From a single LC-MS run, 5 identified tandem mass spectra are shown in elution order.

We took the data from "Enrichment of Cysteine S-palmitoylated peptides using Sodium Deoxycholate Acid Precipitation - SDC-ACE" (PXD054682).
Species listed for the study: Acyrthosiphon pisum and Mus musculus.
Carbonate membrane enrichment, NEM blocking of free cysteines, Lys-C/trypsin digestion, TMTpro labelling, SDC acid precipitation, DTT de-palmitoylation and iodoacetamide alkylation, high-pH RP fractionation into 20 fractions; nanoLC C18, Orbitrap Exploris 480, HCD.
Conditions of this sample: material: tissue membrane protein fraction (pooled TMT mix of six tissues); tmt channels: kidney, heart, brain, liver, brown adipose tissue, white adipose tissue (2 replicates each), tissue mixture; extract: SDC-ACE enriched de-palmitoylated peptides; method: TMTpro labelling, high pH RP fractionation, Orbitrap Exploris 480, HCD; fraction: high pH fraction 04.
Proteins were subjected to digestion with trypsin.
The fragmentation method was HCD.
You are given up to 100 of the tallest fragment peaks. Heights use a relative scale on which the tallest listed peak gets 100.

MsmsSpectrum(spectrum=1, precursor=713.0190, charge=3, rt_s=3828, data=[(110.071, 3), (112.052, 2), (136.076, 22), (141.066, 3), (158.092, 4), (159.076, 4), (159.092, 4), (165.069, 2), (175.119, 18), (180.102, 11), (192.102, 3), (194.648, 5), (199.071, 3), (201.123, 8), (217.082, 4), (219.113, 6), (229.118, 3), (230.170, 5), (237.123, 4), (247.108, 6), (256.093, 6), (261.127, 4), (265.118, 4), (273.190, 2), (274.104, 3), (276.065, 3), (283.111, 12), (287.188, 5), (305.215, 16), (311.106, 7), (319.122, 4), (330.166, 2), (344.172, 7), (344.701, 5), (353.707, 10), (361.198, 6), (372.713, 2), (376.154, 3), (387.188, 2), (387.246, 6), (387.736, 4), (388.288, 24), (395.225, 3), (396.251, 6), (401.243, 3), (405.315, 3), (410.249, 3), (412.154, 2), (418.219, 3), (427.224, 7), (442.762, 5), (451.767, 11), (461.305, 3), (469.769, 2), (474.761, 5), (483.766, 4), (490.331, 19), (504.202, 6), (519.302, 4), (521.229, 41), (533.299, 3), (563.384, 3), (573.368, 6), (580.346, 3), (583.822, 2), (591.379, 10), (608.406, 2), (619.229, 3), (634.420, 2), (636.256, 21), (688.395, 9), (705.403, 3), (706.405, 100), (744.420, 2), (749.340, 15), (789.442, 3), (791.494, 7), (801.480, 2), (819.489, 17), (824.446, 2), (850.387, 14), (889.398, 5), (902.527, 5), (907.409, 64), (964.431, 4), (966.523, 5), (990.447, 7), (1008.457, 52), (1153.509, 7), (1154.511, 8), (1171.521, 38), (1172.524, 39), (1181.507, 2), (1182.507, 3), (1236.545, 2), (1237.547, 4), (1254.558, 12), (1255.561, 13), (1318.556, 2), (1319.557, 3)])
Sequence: K[+304.2071]GTDIM[+15.9949]YTGTLDC[+57.0215]WR (0.85); else [+304.2071]-KGTDIM[+15.9949]YTGTLDC[+57.0215]WR (0.10)
The doubt is over which residue is modified.
Calculated monoisotopic mass: 2136.0305 Da
Share of listed intensity explained: 82%
Bonds covered: 13 of 14
Organism: Mus musculus
Assignments, assuming the first: b4 = 706.405 | y7 = 907.409 | y8 = 1008.457 | y3 = 521.229 | y9 iso1 = 1172.524 | y9 = 1171.521 | Y immonium = 136.076 | y4 = 636.256 | b2 = 490.331 | y1 = 175.119 | b5 = 819.489 | intact tag = 305.215 | y5 = 749.340 | y6 = 850.387 | y10-CH4SO iso1 = 1255.561 | y10-CH4SO = 1254.558 | M[+15.9949]Y-CO internal = 283.111 | b3 = 591.379 | b4²⁺ = 353.707 | b4-H2O = 688.395 | y9-H2O iso1 = 1154.511 | DI-CO internal = 201.123 | M[+15.9949]Y internal = 311.106 | a5 = 791.494 | y9-H2O = 1153.509 | y8-H2O = 990.447 | y2-NH3 = 344.172 | GTD-H2O internal = 256.093 | y2 = 361.198 | YT-H2O internal = 247.108 | y3-NH3 = 504.202 | b3-H2O = 573.368 | b4-H2O²⁺ = 344.701 | b6 = 966.523 | y7-H2O = 889.398 | b3-H2O²⁺ = 287.188 | b6-CH4SO = 902.527 | b6-H2O²⁺ = 474.761 | IM[+15.9949] internal = 261.127 | TD internal = 217.082 | GT internal = 159.076 | b6²⁺ = 483.766 | W immonium = 159.092 | y1-NH3 = 158.092 | YT-CO internal = 237.123 | YT internal = 265.118 | a1 = 405.315 | y4-NH3 = 619.229 | GT-H2O internal = 141.066 | GTD internal = 274.104 | y10 iso1 = 1319.557 | TD-H2O internal = 199.071 | DIM[+15.9949] internal = 376.154 | a3 = 563.384 | DI internal = 229.118 | b5-H2O²⁺ = 401.243 | b5²⁺ = 410.249 | DC[+57.0215] internal = 276.065 | GTDI internal = 387.188 | y10 = 1318.556 | M[+15.9949]YT internal = 412.154 | b5-H2O = 801.480 | TDI internal = 330.166

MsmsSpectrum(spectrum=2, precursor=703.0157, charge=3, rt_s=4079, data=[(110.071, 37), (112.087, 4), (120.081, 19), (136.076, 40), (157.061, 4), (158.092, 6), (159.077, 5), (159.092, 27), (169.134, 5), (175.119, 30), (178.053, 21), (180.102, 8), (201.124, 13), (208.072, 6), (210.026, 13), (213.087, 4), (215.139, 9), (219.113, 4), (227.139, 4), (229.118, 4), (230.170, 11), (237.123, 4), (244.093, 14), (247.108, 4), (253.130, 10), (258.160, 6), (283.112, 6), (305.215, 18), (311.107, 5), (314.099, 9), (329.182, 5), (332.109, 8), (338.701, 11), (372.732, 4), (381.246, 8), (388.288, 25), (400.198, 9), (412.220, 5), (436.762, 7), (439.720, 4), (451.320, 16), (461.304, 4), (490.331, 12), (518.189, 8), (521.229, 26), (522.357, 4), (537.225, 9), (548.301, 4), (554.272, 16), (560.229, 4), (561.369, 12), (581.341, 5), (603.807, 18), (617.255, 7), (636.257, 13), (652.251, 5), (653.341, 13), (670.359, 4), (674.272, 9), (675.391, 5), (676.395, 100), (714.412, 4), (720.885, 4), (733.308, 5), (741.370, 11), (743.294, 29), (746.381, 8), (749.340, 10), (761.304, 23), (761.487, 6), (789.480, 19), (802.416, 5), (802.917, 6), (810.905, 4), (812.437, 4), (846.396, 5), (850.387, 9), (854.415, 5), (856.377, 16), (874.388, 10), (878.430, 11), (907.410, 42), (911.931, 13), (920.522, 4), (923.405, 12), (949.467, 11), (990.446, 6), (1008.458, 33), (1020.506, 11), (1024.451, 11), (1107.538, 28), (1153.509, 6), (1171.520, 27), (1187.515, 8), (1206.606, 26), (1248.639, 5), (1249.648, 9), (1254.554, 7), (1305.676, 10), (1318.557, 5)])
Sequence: K[+304.2071]GADIM[+15.9949]YTGTLDC[+57.0215]WR (0.98)
Calculated monoisotopic mass: 2106.0199 Da
Share of listed intensity explained: 40%
Bonds covered: 12 of 14
Organism: Mus musculus
Assignments: b4 = 676.395 | y7 = 907.410 | Y immonium = 136.076 | y8 = 1008.458 | y1 = 175.119 | y9 = 1171.520 | W immonium = 159.092 | y3 = 521.229 | b5 = 789.480 | intact tag = 305.215 | GAD internal = 244.093 | y4 = 636.257 | b3 = 561.369 | b2 = 490.331 | b4²⁺ = 338.701 | y5 = 749.340 | y6 = 850.387 | y10-CH4SO = 1254.554 | a5 = 761.487 | y9-H2O = 1153.509 | y8-H2O = 990.446 | y1-NH3 = 158.092 | y10 = 1318.557 | R-NH3 immonium = 112.087

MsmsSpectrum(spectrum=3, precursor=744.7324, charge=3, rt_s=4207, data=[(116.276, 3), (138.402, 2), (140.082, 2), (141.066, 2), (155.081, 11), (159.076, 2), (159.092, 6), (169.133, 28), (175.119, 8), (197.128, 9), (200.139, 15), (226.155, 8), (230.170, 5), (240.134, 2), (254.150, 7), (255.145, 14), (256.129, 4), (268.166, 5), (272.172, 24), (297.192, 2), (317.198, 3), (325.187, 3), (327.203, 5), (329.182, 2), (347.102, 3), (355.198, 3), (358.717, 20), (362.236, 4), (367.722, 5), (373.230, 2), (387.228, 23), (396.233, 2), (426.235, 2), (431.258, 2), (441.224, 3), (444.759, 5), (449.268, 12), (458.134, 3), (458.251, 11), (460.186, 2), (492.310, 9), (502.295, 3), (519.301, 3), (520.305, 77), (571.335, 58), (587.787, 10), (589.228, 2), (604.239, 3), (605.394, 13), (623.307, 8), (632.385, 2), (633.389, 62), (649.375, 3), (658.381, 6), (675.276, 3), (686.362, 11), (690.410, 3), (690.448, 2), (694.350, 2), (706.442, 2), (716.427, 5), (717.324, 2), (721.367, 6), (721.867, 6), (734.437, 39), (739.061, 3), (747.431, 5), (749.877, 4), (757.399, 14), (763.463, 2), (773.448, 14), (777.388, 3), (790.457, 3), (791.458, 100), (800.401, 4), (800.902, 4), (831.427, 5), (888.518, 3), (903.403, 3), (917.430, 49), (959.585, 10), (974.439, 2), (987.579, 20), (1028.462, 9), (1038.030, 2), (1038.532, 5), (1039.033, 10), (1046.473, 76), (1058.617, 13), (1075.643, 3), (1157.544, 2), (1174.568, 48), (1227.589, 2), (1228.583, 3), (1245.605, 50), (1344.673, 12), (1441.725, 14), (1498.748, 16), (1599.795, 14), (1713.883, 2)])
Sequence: GSAITGPVAK[+304.2071]EC[+57.0215]ADLWPR (0.98)
Calculated monoisotopic mass: 2231.1693 Da
Share of listed intensity explained: 34%
Bonds covered: 9 of 17
Assignments: y8 = 1046.473 | AK[+304.2071]E internal = 633.389 | y4 = 571.335 | y7 = 917.430 | y2 = 272.172 | y2-NH3 = 255.145 | y6 = 757.399 | y5 = 686.362 | y3 = 458.251 | y8-H2O = 1028.462 | y1 = 175.119 | GPV internal = 254.150 | b11²⁺ = 658.381 | W immonium = 159.092 | b14²⁺ = 831.427 | PVA internal = 268.166 | TGP internal = 256.129 | GPVA internal = 325.187 | C[+57.0215]AD internal = 347.102 | y3-NH3 = 441.224 | p-NH3³⁺ = 739.061 | b11-H2O²⁺ = 649.375 | TGPV internal = 355.198 | b4 = 329.182 | C[+57.0215]ADL internal = 460.186

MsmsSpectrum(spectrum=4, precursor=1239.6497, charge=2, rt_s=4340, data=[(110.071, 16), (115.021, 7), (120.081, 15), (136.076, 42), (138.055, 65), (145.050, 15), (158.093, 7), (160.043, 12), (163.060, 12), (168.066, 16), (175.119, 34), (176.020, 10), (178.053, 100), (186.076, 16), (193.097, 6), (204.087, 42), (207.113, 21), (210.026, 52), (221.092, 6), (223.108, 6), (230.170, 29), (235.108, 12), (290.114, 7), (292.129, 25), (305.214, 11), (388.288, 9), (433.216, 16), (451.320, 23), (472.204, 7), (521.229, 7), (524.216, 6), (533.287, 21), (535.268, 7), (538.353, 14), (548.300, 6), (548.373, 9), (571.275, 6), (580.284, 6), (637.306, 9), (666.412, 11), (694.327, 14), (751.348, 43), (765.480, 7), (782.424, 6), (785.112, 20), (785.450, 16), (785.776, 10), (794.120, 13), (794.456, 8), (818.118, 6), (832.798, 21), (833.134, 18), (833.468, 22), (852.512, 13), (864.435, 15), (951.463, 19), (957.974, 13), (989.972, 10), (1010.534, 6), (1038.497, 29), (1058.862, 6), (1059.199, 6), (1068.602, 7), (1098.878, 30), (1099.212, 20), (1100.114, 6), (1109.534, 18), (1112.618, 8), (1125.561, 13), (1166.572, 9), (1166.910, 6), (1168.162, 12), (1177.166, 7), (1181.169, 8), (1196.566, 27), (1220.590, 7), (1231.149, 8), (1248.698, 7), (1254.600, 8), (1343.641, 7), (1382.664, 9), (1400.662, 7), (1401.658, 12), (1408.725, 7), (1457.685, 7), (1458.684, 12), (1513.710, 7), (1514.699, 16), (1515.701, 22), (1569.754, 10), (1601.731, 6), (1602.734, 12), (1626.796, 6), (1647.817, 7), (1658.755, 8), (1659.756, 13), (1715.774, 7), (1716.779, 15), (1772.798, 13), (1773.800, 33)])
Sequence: MSMK[+304.2071]EVDEQMLSVQSK[+304.2071] (0.90)
Calculated monoisotopic mass: 2477.2825 Da
Share of listed intensity explained: 9%
Bonds covered: 11 of 15
Organism: Mus musculus
Assignments: y1 = 451.320 | y2 = 538.353 | b7 = 1125.561 | y5 = 852.512 | intact tag = 305.214 | y3 = 666.412 | b9 = 1382.664 | b8 = 1254.600 | y4 = 765.480 | b10 = 1513.710 | b11 = 1626.796 | b4 = 782.424 | b6 = 1010.534

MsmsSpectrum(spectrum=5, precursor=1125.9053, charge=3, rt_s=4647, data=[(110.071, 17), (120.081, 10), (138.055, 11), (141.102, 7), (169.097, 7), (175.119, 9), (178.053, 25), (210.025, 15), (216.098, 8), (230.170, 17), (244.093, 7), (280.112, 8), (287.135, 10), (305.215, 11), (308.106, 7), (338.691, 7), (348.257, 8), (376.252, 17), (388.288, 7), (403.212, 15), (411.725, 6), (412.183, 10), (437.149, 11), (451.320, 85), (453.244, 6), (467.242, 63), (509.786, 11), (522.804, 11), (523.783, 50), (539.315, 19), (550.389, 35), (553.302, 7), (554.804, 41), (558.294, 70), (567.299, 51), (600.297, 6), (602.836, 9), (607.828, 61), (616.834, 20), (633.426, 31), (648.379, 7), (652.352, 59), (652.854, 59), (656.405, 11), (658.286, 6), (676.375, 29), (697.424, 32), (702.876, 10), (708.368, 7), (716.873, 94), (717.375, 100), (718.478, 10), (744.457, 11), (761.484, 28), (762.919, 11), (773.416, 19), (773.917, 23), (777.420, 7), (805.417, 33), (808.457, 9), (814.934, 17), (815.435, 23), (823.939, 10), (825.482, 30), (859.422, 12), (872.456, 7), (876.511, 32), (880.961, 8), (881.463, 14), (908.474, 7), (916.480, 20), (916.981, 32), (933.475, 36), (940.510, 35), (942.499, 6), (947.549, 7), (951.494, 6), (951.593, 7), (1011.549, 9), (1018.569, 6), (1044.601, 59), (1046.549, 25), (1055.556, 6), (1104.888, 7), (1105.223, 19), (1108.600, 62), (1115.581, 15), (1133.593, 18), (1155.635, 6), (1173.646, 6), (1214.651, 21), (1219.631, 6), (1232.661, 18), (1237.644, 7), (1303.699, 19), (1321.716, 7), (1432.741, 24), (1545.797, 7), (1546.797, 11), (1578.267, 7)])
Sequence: [+304.2071]-AYHEQLSVAEITNAC[+57.0215]FEPAN[+0.9840]QM[+15.9949]VK[+304.2071] (0.98)
Calculated monoisotopic mass: 3374.6772 Da
Share of listed intensity explained: 84%
Bonds covered: 22 of 23
Assignments: b10²⁺ iso1 = 717.375 | b10²⁺ = 716.873 | y1 = 451.320 | b7-H2O²⁺ = 558.294 | b5²⁺ = 467.242 | y7 = 1108.600 | b8-H2O²⁺ = 607.828 | b9²⁺ = 652.352 | b9²⁺ iso1 = 652.854 | y7-CH4SO = 1044.601 | b7²⁺ = 567.299 | b6²⁺ = 523.783 | y7²⁺ = 554.804 | b5 = 933.475 | y5 = 940.510 | y2 = 550.389 | b4 = 805.417 | b14²⁺ iso1 = 916.981 | y3 = 697.424 | y5-CH4SO = 876.511 | y3-CH4SO = 633.426 | y4 = 825.482 | b3 = 676.375 | y4-CH4SO = 761.484 | b10 = 1432.741 | b11²⁺ iso1 = 773.917 | b12-H2O²⁺ iso1 = 815.435 | b8-H2O = 1214.651 | b8²⁺ = 616.834 | b14²⁺ = 916.480 | b9 = 1303.699 | b2 = 539.315 | b11²⁺ = 773.416 | b8 = 1232.661 | b7 = 1133.593 | H immonium = 110.071 | b12-H2O²⁺ = 814.934 | b1 = 376.252 | b4²⁺ = 403.212 | b7-H2O = 1115.581 | b13²⁺ iso1 = 881.463 | intact tag = 305.215 | y7-CH4SO²⁺ = 522.804 | C[+57.0215]FE internal = 437.149 | PAN[+0.9840]Q internal = 412.183 | b12²⁺ = 823.939 | TNA internal = 287.135 | F immonium = 120.081 | y4-NH3 = 808.457 | y6 = 1011.549 | a1 = 348.257 | b13²⁺ = 880.961 | C[+57.0215]F-CO internal = 280.112 | TN internal = 216.098 | a4 = 777.420 | y8 = 1237.644 | a3 = 648.379 | y6-CH4SO = 947.549 | C[+57.0215]F internal = 308.106 | PA internal = 169.097 | N[+0.9840]Q internal = 244.093 | PA-CO internal = 141.102 | b3²⁺ = 338.691 | y8-CH4SO = 1173.646 | PAN[+0.9840]QM[+15.9949]V internal = 658.286 | y8-H2O = 1219.631